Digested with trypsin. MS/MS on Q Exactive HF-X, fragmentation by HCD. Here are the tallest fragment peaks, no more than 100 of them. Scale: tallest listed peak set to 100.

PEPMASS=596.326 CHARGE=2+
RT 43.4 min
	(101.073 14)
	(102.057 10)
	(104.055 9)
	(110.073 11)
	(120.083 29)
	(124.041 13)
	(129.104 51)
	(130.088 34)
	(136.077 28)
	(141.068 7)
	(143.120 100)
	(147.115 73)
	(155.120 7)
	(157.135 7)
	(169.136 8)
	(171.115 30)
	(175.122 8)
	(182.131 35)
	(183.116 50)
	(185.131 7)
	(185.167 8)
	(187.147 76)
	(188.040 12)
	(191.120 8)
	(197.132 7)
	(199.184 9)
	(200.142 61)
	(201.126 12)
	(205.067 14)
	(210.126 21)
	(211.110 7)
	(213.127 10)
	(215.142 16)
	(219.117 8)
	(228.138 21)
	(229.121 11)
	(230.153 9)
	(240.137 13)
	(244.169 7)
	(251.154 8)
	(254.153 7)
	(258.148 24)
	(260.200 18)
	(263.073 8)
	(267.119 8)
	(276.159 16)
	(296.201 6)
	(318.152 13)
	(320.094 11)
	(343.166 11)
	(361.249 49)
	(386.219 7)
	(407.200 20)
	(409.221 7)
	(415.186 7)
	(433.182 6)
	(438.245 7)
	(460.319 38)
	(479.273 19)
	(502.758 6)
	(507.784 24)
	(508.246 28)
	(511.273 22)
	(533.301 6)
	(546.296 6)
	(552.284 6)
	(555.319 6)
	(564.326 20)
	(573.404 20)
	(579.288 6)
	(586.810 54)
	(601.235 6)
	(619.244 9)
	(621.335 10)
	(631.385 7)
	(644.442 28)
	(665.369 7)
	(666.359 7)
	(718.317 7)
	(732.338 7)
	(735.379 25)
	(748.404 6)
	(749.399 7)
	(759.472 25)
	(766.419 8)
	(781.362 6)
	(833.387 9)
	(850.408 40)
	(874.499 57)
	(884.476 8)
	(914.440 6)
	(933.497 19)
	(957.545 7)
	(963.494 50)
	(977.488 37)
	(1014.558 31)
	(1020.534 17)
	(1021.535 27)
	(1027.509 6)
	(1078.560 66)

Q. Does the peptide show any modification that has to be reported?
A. Yes, the peptide has oxidation on M3.

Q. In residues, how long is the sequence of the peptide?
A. 11 residues in total.

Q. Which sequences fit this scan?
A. IGM[+15.9949]DDAIVTIK (prob. 99%)

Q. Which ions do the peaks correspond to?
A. a2 at 143.120 | y1 at 147.115 | y10 at 1078.560 | y8 at 874.499 | y1-H2O at 129.104 | y3 at 361.249 | y4 at 460.319 | y1-NH3 at 130.088 | y10-CH4SO at 1014.558 | b2 at 171.115 | y6 at 644.442 | y9 at 1021.535 | y7 at 759.472 | y9^2 at 511.273 | y5 at 573.404 | prec-CH4SO^2 at 564.326 | y9-CH4SO^2 at 479.273 | y2 at 260.200 | b3 at 318.152 | int GM[+15.9949]D at 320.094 | immonium M at 104.055 | b6 at 619.244 | int DDAI at 415.186 | b3-CH4SO at 254.153 | b7 at 732.338 | y9-NH3^2 at 502.758 | b4 at 433.182 | b9-H2O at 914.440 | b6-H2O at 601.235

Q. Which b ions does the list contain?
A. b2, b3, b4, b6 and b7.